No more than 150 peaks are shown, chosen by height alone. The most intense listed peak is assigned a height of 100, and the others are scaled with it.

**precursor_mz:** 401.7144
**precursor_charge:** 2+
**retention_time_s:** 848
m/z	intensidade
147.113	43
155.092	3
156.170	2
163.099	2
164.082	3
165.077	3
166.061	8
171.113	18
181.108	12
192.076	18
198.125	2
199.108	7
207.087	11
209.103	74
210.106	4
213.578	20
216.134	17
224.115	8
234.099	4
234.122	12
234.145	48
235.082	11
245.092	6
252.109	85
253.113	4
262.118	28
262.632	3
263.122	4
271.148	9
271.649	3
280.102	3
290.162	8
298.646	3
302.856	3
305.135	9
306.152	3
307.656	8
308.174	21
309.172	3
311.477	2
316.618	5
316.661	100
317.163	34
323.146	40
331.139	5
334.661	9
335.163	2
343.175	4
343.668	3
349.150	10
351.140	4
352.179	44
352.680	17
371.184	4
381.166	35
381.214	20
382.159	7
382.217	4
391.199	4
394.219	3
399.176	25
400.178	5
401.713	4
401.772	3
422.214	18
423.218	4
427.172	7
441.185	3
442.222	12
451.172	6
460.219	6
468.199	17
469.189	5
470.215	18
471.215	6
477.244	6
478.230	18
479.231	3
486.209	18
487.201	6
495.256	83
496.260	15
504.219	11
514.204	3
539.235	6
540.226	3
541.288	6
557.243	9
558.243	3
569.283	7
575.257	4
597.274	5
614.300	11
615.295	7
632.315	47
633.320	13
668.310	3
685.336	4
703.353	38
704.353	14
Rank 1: VAHNFSK, probability 99%
Mods: none | Monoisotopic mass: 801.4133 Da | Precursor error: +1.1 ppm | Matched intensity: 76% | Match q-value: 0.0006 | Source protein: Pyruvate carboxylase, mitochondrial (PC, P11498) | Observed mass: 801.414 Da | Specificity: one end was not made by the enzyme
Peak identities: 147.11 is y1+; 171.11 is b2+; 181.11 is AH-CO internal; 209.10 is AH internal; 210.11 is AH internal isotope; 216.13 is y2-H2O+; 224.12 is HN-CO internal; 234.12 is NF-CO internal; 234.15 is y2+; 252.11 is HN internal; 253.11 is HN internal isotope; 262.12 is NF internal; 263.12 is NF internal isotope; 290.16 is b3-H2O+; 307.66 is y5-H2O++; 308.17 is b3+; 316.66 is y5++; 317.16 is y5++ isotope; 323.15 is AHN internal; 331.14 is NFS-H2O internal; 343.18 is y6-H2O++; 343.67 is y6-NH3++; 349.15 is NFS internal; 352.18 is y6++; 352.68 is y6++ isotope; 381.21 is y3+; 382.22 is y3+ isotope; 394.22 is a4+; 399.18 is HNF internal; 400.18 is HNF internal isotope; 401.71 is precursor++; 422.21 is b4+; 423.22 is b4+ isotope; 470.22 is AHNF internal; 471.22 is AHNF internal isotope; 477.24 is y4-H2O+; 478.23 is y4-NH3+; 479.23 is y4-NH3+ isotope; 486.21 is HNFS internal; 495.26 is y4+; 496.26 is y4+ isotope; 541.29 is a5+; 569.28 is b5+; 614.30 is y5-H2O+; 632.32 is y5+; 633.32 is y5+ isotope; 685.34 is y6-H2O+; 703.35 is y6+; 704.35 is y6+ isotope

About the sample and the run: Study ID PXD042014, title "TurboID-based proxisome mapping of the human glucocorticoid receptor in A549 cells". Origin (species): Homo sapiens. Experimental condition: strain: A549; material: cells; extract: streptavidin pull-down of biotinylated proteins. The peptides come from proteins digested with trypsin. The spectra come from Q Exactive HF, and fragmentation was by HCD.